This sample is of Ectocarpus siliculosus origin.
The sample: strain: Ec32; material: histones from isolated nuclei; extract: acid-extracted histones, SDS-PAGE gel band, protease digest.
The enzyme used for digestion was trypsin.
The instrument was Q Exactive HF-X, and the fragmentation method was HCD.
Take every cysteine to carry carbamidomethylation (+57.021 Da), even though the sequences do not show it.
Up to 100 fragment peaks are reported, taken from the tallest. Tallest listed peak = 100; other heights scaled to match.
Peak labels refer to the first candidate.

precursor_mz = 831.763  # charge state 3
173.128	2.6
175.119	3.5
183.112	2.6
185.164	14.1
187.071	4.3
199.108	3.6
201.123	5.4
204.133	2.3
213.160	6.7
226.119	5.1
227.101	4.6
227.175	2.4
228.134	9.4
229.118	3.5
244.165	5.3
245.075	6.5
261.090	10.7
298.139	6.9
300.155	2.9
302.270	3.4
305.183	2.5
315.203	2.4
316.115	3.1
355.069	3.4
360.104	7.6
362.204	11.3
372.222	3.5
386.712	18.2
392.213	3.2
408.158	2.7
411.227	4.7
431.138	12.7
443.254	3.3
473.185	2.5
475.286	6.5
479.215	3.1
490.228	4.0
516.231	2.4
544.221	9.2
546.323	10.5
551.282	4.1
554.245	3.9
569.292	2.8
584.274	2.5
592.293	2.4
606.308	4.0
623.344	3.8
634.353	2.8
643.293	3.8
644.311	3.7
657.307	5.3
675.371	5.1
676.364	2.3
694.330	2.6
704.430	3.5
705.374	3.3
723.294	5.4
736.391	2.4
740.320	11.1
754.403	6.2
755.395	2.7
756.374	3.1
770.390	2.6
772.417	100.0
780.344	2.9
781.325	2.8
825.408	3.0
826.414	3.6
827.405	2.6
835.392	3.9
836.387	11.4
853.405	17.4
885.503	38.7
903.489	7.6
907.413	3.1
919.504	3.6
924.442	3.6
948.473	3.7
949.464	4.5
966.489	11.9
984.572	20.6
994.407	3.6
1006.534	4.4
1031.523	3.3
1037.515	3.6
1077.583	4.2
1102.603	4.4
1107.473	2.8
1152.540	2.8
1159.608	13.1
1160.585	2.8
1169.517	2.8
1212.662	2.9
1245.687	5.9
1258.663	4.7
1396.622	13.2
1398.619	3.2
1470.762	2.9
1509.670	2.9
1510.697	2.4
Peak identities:
- 204.13: y2 +GK
- 305.18: y3 +T
- 362.20: y4 +G
- 475.29: y5 +L
- 546.32: y6 +A
- 675.37: y7 +E
- 772.42: y8 +P
- 386.71: y8 2+
- 885.50: y9 +I
- 443.25: y9 2+
- 984.57: y10 +V
- 228.13: b2 +IN
- 490.23: b4 +FD
- 740.32: b6 +SY
- 853.41: b7 +L
- 966.49: b8 +I
- 1037.52: b9 +A
- 1152.54: b10 +D
- 1396.62: b12 +ED
- 754.40: y8-H2O
- 755.40: y8-NH3
- 723.29: b6-NH3
- 835.39: b7-H2O
- 836.39: b7-NH3
- 948.47: b8-H2O
- 949.46: b8-NH3
- 825.41: a7
- 185.16: internal LV-CO
- 187.07: internal AD
- 199.11: internal PE-CO
- 201.12: internal DL-CO
- 213.16: internal LV
- 227.10: internal PE
- 227.18: internal LI
- 229.12: internal DL
- 245.08: internal DE
- 298.14: internal PEA
- 300.16: internal IAD
- 316.12: internal ADE
- 360.10: internal DED
- 431.14: internal ADED
- 473.19: internal DEDL
- 479.22: internal DSYL
- 569.29: internal PEALGT
ID: INFDSYLIADEDLVIPEALGTGK [secure, 99%]
Modified residues: none
Calculated mass: 2492.2686 Da
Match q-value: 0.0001
Protein match: cytochrome-c oxidase (cox2, A0A5K1KEN7)
Residues the ladder does not order: I1-N2, F3-D4, S5-Y6, E11-D12, G22-K23